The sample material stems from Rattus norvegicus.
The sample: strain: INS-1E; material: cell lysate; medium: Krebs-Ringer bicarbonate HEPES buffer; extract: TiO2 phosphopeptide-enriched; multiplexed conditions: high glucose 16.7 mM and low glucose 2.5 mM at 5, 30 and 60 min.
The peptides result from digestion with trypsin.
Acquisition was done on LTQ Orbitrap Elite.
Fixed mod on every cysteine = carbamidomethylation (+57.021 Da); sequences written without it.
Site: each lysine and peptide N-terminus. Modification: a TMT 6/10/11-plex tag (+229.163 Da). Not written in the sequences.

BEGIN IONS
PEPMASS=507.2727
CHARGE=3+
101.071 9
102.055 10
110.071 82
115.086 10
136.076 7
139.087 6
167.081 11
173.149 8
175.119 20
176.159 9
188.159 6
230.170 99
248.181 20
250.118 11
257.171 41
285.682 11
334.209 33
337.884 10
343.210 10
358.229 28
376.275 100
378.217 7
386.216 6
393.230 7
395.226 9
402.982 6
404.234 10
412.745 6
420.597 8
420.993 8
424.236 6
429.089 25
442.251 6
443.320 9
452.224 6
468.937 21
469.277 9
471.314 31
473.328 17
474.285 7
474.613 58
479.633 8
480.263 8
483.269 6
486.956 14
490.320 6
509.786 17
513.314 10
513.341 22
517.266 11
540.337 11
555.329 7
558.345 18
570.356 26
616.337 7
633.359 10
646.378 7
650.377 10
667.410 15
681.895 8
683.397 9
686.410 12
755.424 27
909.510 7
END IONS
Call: QLSQS(ph)PGHK
Certainty: 0.99
Mods: phosphorylation on S5
Elemental formula: C57[13C]8H109N16[15N]2O21P
Monoisotopic mass: 1518.7961 Da
Explained intensity: 57%
Backbone bonds with an ion: 8 of 8
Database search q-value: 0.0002
Observed mass: 1518.796 Da
Interpreted peaks:
immonium Q	101.071
immonium H	110.071
intact tag	230.170
y2++	257.171
y3++	285.682
y4++	334.209
b1	358.229
y1	376.275
a2	443.320
b2	471.314
p-H3PO4+++	474.613
b3-H2O	540.337
b3	558.345
y3	570.356
y4-NH3	650.377
y4	667.410
b4	686.410
b5-H3PO4	755.424